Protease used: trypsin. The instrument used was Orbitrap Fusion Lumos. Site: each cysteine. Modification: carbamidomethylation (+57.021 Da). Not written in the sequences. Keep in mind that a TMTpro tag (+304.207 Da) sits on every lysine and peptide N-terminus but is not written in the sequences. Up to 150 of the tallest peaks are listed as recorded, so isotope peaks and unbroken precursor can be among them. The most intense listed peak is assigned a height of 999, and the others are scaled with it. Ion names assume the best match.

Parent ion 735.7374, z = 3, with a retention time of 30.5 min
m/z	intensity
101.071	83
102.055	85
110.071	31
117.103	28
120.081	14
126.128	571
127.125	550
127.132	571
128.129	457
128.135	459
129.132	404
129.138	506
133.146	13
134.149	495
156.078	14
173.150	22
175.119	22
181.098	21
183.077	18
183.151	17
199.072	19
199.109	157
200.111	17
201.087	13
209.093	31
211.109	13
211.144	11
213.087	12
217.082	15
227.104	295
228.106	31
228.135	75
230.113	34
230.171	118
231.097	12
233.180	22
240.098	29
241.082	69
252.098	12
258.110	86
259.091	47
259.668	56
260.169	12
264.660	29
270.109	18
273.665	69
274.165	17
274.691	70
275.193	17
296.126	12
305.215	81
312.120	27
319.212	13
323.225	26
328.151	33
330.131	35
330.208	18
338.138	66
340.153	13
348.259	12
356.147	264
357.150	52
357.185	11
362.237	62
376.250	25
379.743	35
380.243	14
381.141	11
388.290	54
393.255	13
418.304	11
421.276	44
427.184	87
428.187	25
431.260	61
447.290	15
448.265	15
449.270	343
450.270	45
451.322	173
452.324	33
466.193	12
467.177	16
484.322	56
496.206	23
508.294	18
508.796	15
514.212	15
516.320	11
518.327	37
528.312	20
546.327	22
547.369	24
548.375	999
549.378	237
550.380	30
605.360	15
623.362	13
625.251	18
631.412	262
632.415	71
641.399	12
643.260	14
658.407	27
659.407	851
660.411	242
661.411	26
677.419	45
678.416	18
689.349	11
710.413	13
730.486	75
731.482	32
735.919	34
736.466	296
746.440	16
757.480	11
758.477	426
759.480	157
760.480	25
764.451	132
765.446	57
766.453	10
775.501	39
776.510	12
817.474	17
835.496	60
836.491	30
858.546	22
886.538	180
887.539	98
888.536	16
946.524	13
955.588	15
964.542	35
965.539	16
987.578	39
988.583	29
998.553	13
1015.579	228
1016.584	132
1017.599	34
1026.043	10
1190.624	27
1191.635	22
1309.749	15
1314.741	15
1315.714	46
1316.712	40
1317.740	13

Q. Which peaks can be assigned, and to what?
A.
101.071 → imm Q
102.055 → imm E
126.128 → reporter ion
127.125 → reporter ion
127.132 → reporter ion
128.129 → reporter ion
128.135 → reporter ion
129.132 → reporter ion
129.138 → reporter ion
133.146 → reporter ion
134.149 → reporter ion
183.077 → int EA-H2O
183.151 → int PI-CO
199.072 → int SE-H2O
199.109 → int EP-CO
200.111 → int EP-CO isotope
201.087 → int EA
209.093 → int EP-H2O
211.144 → int PI
217.082 → int SE
227.104 → int EP
228.106 → int EP isotope
228.135 → int VQ
230.113 → int QE-CO
231.097 → int EE-CO
240.098 → int QE-H2O
241.082 → int EE-H2O
258.110 → int QE
259.091 → int EE
274.691 → y2++
275.193 → y2++ isotope
305.215 → tag ion
312.120 → int EEA-H2O
330.131 → int EEA
330.208 → y3-H2O++
338.138 → int EPE-H2O
356.147 → int EPE
357.150 → int EPE isotope
362.237 → b1
421.276 → a2
427.184 → int PEEA
428.187 → int PEEA isotope
431.260 → b2-H2O
449.270 → b2
450.270 → b2 isotope
451.322 → y1
452.324 → y1 isotope
518.327 → a3
528.312 → b3-H2O
546.327 → b3
548.375 → y2
549.378 → y2 isotope
550.380 → y2 2nd isotope
631.412 → a4
632.415 → a4 isotope
641.399 → b4-H2O
643.260 → int PEEASE
659.407 → b4
660.411 → b4 isotope
661.411 → b4 2nd isotope
677.419 → y3
730.486 → a5
746.440 → y4-H2O
758.477 → b5
759.480 → b5 isotope
760.480 → b5 2nd isotope
764.451 → y4
817.474 → y5-H2O
835.496 → y5
858.546 → a6
886.538 → b6
887.539 → b6 isotope
888.536 → b6 2nd isotope
946.524 → y6-H2O
987.578 → a7
988.583 → a7 isotope
998.553 → b7-NH3
1015.579 → b7
1016.584 → b7 isotope
1190.624 → y8
1191.635 → y8 isotope

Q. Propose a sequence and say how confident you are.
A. GSPIVQEPEEASEPK, near certain

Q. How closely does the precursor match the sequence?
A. Calculated m/z 735.7347 implies an error of +3.7 ppm.